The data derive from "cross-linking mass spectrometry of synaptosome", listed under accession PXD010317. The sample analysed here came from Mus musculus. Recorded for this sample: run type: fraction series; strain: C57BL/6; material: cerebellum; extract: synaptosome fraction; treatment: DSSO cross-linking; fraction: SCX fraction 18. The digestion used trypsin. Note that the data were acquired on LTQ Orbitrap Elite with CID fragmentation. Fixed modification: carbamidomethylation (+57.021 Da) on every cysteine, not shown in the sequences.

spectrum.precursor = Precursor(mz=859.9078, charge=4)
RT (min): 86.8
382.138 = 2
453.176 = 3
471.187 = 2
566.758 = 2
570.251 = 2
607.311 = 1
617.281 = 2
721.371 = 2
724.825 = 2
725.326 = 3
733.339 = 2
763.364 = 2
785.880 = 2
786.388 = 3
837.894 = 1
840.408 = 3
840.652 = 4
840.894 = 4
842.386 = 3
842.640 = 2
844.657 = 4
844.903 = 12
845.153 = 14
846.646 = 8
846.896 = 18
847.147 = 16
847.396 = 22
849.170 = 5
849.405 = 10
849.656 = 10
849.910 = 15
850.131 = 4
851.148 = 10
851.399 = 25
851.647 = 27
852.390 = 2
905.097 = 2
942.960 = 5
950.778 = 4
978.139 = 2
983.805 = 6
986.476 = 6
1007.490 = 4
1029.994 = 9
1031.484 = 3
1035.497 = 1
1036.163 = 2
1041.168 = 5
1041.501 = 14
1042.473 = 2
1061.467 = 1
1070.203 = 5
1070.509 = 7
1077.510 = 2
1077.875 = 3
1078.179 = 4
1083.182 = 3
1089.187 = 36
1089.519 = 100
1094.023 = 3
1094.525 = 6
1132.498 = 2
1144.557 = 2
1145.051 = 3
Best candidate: no peptide assigned
Measured neutral mass: 3435.602 Da